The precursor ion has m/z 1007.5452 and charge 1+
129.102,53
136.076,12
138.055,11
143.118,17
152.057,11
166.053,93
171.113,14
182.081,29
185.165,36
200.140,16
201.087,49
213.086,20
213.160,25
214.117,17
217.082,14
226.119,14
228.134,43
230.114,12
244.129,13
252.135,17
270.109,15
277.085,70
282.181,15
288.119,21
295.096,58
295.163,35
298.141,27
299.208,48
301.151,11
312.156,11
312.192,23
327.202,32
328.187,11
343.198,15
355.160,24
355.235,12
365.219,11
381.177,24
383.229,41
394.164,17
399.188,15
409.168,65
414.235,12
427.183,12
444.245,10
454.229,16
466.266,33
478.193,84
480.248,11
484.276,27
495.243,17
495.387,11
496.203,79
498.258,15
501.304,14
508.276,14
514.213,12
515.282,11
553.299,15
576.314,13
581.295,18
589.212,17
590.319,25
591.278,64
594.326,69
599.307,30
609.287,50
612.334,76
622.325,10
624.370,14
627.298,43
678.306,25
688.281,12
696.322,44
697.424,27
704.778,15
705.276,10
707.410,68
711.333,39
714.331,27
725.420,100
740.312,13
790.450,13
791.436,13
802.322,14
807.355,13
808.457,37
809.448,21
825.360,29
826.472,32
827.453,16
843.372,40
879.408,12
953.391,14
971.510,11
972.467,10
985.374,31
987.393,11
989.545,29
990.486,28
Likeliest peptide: TPLATQLTY - secure
PTMs: none | Intensity explained: 28% | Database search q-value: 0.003 | Protein match: Vacuolar protein sorting-associated protein 33A (VPS33A, Q96AX1) | Organism: Homo sapiens | Neutral mass: 1006.538 Da
Labelled peaks:
| m/z | ion |
|---|---|
| 725.420 | b7 |
| 612.334 | b6 |
| 594.326 | b6-18 |
| 707.410 | b7-18 |
| 383.229 | b4 |
| 808.457 | b8-18 |
| 466.266 | b5-18 |
| 826.472 | b8 |
| 182.081 | y1 |
| 989.545 | prec-18 |
| 484.276 | b5 |
| 697.424 | a7 |
| 312.192 | b3 |
| 809.448 | y7 |
| 343.198 | internal TQL |
| 282.181 | internal PLA |
| 171.113 | a2 |
| 624.370 | internal PLATQL |
| 791.436 | y7-18 |
| 414.235 | internal LATQ |
| 136.076 | imm(Y) |
| 355.235 | a4 |
| 365.219 | b4-18 |
| 301.151 | internal ATQ |
| 444.245 | internal TQLT |
Likely co-fragmented peptide: EPAESLSEF, 1+, precursor 1008.45. Ions: b3 298.141, b4 427.183, y4 495.243, b5 514.213, b6 627.298, b7 714.331, b8 843.372, y8 879.408

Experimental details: Organism: Homo sapiens. Peptides analyzed as is, no protease digest. Mass spectrometer used: Q Exactive.